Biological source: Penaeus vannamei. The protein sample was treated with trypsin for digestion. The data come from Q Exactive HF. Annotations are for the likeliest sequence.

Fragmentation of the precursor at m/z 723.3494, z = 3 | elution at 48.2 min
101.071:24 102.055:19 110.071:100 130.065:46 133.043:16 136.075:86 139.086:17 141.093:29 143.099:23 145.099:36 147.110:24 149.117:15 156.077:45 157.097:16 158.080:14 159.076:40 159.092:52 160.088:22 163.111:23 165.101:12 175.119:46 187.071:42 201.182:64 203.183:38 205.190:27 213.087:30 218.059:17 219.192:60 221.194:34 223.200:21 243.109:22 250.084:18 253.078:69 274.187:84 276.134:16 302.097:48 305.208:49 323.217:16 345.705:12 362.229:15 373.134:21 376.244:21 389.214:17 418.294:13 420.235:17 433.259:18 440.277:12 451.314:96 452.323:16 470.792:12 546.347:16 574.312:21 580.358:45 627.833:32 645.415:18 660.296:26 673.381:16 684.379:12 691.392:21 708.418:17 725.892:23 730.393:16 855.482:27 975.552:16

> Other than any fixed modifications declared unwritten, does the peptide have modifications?
Modified: yes (an iTRAQ 8-plex tag on K15).

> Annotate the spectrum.
451.314  y(1) +K(itraq8)
580.358  y(2) +E
708.418  y(3) +Q
855.482  y(4) +F
187.071  b(2) +DA
302.097  b(3) +D
373.134  b(4) +A
691.392  y(3)-NH3
345.705  y(3)-H2O++
159.076  a(2)
101.071  imm Q
102.055  imm E
136.075  imm Y
159.092  imm W

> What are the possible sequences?
DADAYYNQWSVFQEK(itraq8) [very strong, 99%]

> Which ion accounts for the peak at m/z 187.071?
Identity of m/z 187.071: b(2) - the first 2 residues (DA), charge 1+.

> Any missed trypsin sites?
No missed sites.

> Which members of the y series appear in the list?
y1, y2, y3 and y4.